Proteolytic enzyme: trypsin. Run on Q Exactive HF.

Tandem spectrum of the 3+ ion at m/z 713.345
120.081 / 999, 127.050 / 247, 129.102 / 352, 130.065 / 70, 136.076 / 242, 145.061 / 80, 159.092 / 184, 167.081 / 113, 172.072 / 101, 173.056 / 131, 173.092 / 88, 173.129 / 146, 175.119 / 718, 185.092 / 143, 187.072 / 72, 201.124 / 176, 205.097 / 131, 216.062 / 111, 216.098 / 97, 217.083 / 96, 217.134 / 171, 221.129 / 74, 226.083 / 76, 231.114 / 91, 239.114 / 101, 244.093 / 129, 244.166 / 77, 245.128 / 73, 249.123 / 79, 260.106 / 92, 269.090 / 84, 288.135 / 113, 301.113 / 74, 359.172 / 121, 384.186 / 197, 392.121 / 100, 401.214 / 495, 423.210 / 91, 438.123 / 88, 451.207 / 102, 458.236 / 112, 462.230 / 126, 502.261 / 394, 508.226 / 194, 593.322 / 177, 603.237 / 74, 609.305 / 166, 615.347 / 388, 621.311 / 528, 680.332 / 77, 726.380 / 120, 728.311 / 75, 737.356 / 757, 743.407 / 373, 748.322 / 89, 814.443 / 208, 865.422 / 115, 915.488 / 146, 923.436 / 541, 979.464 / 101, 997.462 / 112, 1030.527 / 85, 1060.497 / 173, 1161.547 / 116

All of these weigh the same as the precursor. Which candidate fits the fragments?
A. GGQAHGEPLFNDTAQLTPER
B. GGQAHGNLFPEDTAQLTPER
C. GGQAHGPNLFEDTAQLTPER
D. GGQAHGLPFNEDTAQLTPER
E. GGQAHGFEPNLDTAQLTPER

Answer D: GGQAHGLPFNEDTAQLTPER. b and y ions matched: 10 for A, 11 for B, 11 for C, 13 for D and 10 for E.

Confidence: very high
Peaks accounted for:
- 120.081: imm. F
- 175.119: y1
- 621.311: b7
- 401.214: y3
- 502.261: y4
- 615.347: y5
- 743.407: y6
- 814.443: y7
- 384.186: y3-NH3
- 508.226: b6
- 217.134: internal PF-CO
- 915.488: y8
- 244.093: internal NE
- 359.172: internal PFN
- 726.380: y6-NH3
- 865.422: b9
- 451.207: b5
- 979.464: b10
- 216.098: internal NE-CO
- 217.083: internal DT
- 423.210: a5
- 173.092: internal TA
- 1030.527: y9
- 226.083: b3-NH3
- 603.237: internal PFNED
- 245.128: internal PF